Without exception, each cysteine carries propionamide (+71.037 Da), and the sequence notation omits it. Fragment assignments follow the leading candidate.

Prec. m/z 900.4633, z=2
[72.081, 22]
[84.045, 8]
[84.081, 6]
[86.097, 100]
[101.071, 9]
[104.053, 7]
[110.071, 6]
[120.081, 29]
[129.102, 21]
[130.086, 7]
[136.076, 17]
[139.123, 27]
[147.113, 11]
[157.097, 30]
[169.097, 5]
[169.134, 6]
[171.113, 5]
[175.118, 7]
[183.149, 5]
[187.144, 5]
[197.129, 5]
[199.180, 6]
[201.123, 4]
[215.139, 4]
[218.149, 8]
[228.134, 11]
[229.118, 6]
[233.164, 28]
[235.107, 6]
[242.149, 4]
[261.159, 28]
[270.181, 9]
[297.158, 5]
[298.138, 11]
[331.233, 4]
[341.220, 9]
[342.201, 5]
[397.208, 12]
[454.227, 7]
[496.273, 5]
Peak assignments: V immonium (72.081); E-H2O immonium (84.045); K-NH3 immonium (84.081); L/I immonium (86.097); Q immonium (101.071); H immonium (110.071); F immonium (120.081); a1 (129.102); y1-NH3 (130.086); y1 (147.113); b1 (157.097); y2-NH3 (201.123); y2 (218.149); int(LD) (229.118); b2 (270.181); y3 (331.233); b4-H2O (454.227)
Proposed peptide: (carb)-LLDSVEQDFHLEIAK
Estimated probability: 0.40
Competing matches: -
Precursor neutral mass: 1798.912 Da

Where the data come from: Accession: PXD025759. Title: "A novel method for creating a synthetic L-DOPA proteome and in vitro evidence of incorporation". Species: Homo sapiens. Conditions of this sample: strain: SH-SY5Y; material: cell lysate tryptic digest (pooled, untreated cells); treatment: none (unconverted control digest); dose: none. The proteins had been digested by trypsin. Instrument | Q Exactive.